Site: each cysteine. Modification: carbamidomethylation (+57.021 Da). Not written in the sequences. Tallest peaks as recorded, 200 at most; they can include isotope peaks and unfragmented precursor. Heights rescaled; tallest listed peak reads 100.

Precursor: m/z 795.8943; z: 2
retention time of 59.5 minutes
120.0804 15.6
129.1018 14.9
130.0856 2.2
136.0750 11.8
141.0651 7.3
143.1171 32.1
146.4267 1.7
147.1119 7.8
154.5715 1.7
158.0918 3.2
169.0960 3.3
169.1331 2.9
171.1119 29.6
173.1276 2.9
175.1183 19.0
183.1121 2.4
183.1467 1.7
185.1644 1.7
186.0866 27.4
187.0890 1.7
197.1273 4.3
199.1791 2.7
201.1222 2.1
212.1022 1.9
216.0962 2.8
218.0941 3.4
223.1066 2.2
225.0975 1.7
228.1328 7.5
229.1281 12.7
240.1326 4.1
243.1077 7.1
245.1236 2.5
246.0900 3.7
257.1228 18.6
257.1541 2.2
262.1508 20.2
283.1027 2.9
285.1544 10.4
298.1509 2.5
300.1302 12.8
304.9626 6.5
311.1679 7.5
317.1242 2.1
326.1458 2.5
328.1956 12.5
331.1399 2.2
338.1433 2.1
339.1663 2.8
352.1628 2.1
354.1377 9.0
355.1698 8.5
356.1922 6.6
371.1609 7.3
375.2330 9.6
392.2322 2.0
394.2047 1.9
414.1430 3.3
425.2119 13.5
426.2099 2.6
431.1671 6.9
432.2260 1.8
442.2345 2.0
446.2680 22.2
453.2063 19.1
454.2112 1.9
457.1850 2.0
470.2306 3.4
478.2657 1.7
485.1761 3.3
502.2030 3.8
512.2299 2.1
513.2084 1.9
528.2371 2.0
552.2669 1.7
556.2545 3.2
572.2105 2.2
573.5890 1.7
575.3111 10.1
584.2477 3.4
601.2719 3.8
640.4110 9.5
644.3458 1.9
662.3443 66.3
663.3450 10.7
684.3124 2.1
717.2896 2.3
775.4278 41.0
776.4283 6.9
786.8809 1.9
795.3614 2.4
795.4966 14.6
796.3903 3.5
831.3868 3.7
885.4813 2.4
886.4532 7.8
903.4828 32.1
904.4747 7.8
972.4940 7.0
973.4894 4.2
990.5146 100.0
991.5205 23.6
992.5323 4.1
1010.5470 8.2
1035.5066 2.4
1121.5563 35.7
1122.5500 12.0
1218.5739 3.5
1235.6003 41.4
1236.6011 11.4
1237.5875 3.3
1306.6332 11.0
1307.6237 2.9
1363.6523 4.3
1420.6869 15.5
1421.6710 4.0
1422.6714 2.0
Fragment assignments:
ion	m/z
y_1	175.1183
y_2	262.1508
y_3	375.2330
y_4	446.2680
y_5	575.3111
y_6	662.3443
y_7	775.4278
y_8	903.4828
y_9	990.5146
y_10	1121.5563
y_11	1235.6003
y_12	1306.6332
y_13	1363.6523
y_14	1420.6869
b_2	171.1119
b_3	228.1328
b_4	285.1544
b_5	356.1922
b_6	470.2306
b_7	601.2719
y_1-NH3	158.0918
y_2-NH3	245.1236
y_8-H2O	885.4813
y_8-NH3	886.4532
y_11-NH3	1218.5739
b_6-NH3	453.2063
b_7-NH3	584.2477
a_2	143.1171
a_5	328.1956
p-H2O++	786.8809
int(IS-CO)	173.1276
int(IS-H2O)	183.1121
int(AN)	186.0866
int(IS)	201.1222
int(SQ)	216.0962
int(NM-CO)	218.0941
int(GAN)	243.1077
int(NM)	246.0900
int(AGGA)	257.1228
int(GGAN)	300.1302
int(ANM)	317.1242
int(AN) iso1	187.0890
b_6-NH3 iso1	454.2112
y_6 iso1	663.3450
y_7 iso1	776.4283
y_9 iso1	991.5205
y_9 iso2	992.5323
y_10 iso1	1122.5500
y_11 iso1	1236.6011
What it could be:
#1 VAGGANMSQISEALSR (confidence 99%)
Chemical formula: C64H111N21O24S
Explained intensity: 71%
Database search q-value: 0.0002
From protein: Protein zyg-11 homolog A (Zyg11a, A2BFL2)
Residues: 256-271
Taxon: Mus musculus
Neutral mass: 1589.774 Da
Residues the ladder does not order: V1-A2

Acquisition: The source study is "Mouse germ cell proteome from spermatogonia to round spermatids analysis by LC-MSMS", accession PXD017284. Sampled organism(s): Mus musculus. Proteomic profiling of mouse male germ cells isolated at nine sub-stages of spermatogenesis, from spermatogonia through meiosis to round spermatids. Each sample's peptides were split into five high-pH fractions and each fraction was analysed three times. Peptides were produced with trypsin as the protease. Recorded with HCD fragmentation (instrument: Q Exactive HF).